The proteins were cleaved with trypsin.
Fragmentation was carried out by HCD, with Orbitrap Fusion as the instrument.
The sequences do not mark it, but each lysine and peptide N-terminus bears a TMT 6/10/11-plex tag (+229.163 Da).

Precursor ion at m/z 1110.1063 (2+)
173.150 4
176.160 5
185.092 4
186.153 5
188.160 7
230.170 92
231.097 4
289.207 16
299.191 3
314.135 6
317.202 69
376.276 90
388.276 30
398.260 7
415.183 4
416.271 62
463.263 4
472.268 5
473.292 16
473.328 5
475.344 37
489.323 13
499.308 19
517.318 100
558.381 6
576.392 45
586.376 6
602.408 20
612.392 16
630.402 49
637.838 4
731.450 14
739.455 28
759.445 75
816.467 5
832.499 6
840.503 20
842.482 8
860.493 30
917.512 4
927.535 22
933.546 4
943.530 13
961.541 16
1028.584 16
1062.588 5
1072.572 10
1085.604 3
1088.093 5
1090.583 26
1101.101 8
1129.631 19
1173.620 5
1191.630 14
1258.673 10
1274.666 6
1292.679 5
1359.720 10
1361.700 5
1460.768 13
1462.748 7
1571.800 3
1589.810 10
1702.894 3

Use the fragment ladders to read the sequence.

For precursor m/z 1110.1063 and charge 2+: neutral mass 2218.198 Da.

The y-ion series, read from the C-terminus, with a start of 19.018 (water plus a proton):
y1 376.276: +357.258 = K(+229.16)
y2 475.344: +99.068 = V
y3 576.392: +101.048 = T
y4 739.455: +163.063 = Y
y5 840.503: +101.048 = T
y6 927.535: +87.032 = S
y7 1028.584: +101.049 = T
y8 1129.631: +101.047 = T
y9 1258.673: +129.042 = E
y10 1359.720: +101.047 = T
y11 1460.768: +101.048 = T
y12 1589.810: +129.042 = E
y13 1702.894: +113.084 = L/I
Remaining mass between the last y ion and MH+: 516.31 = a gap that fits M + R, after taking off the terminal +229.16 (order open)

b ladder from the N-terminus, baseline proton = 1.007:
b1 317.202: +316.195 = S with the terminal +229.16
b2 416.271: +99.069 = V
b3 517.318: +101.047 = T
b4 630.402: +113.084 = L/I
b5 759.445: +129.043 = E
b6 860.493: +101.048 = T
b7 961.541: +101.048 = T
b8 1090.583: +129.042 = E
b9 1191.630: +101.047 = T
b10 1292.679: +101.049 = T

The match is the peptide SVTIETTETTSTYTVK. Its calculated mass is 2218.199 Da. These steps cannot tell L from I.

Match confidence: secure
Peak annotations: 230.170: cleaved tag; 231.097: internal ET; 289.207: a1; 317.202: b1; 376.276: y1; 388.276: a2; 398.260: b2-H2O; 416.271: b2; 475.344: y2; 489.323: a3; 499.308: b3-H2O; 517.318: b3; 558.381: y3-H2O; 576.392: y3; 602.408: a4; 612.392: b4-H2O; 630.402: b4; 731.450: a5; 739.455: y4; 759.445: b5; 832.499: a6; 840.503: y5; 842.482: b6-H2O; 860.493: b6; 927.535: y6; 933.546: a7; 943.530: b7-H2O; 961.541: b7; 1028.584: y7; 1062.588: a8; 1072.572: b8-H2O; 1090.583: b8; 1101.101: prec-H2O++; 1129.631: y8; 1173.620: b9-H2O; 1191.630: b9; 1258.673: y9; 1274.666: b10-H2O; 1292.679: b10; 1359.720: y10; 1361.700: b11-H2O; 1460.768: y11; 1462.748: b12-H2O; 1571.800: y12-H2O; 1589.810: y12; 1702.894: y13